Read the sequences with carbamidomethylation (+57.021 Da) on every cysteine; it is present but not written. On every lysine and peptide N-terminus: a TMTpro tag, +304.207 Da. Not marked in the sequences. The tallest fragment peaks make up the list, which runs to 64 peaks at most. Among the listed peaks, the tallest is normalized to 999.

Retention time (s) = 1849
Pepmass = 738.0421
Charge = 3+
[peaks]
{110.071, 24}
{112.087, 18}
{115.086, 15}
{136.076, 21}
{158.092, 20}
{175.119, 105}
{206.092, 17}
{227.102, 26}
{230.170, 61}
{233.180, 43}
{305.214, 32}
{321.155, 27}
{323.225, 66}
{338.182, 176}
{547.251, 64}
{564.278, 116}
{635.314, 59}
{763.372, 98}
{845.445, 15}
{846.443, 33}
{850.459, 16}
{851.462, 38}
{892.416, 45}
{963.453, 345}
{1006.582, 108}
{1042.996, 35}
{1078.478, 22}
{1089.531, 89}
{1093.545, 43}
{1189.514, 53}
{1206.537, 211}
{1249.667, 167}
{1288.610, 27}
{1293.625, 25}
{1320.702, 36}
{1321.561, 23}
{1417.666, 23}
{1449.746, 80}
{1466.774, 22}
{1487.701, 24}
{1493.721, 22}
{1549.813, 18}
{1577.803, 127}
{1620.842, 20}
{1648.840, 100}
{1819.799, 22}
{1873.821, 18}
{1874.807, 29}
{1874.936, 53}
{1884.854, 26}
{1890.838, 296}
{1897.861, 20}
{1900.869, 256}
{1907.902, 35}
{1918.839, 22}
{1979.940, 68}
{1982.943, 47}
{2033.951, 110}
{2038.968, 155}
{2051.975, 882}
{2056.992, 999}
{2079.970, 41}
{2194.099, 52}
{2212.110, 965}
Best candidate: N(-17.03)GKDQDAEQAPEYR
Certainty: 0.75
Neutral mass: 2211.104 Da
Peak identities: 175.12 is y1 | 338.18 is y2 | 564.28 is y4 | 635.31 is y5 | 763.37 is y6 | 892.42 is y7 | 963.45 is y8 | 1078.48 is y9 | 1206.54 is y10 | 1321.56 is y11 | 1006.58 is b4 | 1249.67 is b6 | 1320.70 is b7 | 1449.75 is b8 | 1577.80 is b9 | 1648.84 is b10 | 1874.94 is b12 | 158.09 is y1-NH3 | 321.16 is y2-NH3 | 547.25 is y4-NH3 | 1189.51 is y10-NH3 | 1549.81 is a9 | 1620.84 is a10 | 2212.11 is p | 112.09 is immonium R-NH3 | 136.08 is immonium Y | 305.21 is intact tag

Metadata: The material is from Rattus norvegicus. Conditions of this sample: material: hippocampus; time: young adult (8 weeks old at start); tmt mix: ethanol gavage and water gavage rats; fraction: 16. Protease: trypsin. Acquisition instrument: Q Exactive HF.